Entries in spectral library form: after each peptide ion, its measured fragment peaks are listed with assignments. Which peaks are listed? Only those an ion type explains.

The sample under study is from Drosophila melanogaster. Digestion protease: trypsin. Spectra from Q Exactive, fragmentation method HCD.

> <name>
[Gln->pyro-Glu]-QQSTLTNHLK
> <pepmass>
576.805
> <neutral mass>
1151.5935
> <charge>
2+
Peak m/z;Abund;Annotation
101.071;0.46;imm. Q
110.072;0.75;imm. H
129.102;1.00;y1-H2O
130.086;0.34;y1-NH3
147.113;0.53;y1
212.103;0.17;a2
240.098;0.39;b2
353.156;0.14;internal TNH
397.255;0.14;y3
410.167;0.18;b4-H2O
466.238;0.15;internal LTNH
494.274;0.17;y4-NH3
612.346;0.34;y5
725.429;0.23;y6
Match confidence: secure, 99%

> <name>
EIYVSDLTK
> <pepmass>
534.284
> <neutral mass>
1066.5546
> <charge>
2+
Peak m/z;Abund;Annotation
129.102;0.18;y1-H2O
130.086;0.10;y1-NH3
136.076;1.00;imm. Y
147.113;0.16;y1
215.139;0.52;a2
243.133;0.10;b2
248.160;0.15;y2
361.245;0.10;y3
563.303;0.37;y5
662.372;0.19;y6
825.436;0.17;y7
Match confidence: secure, 99%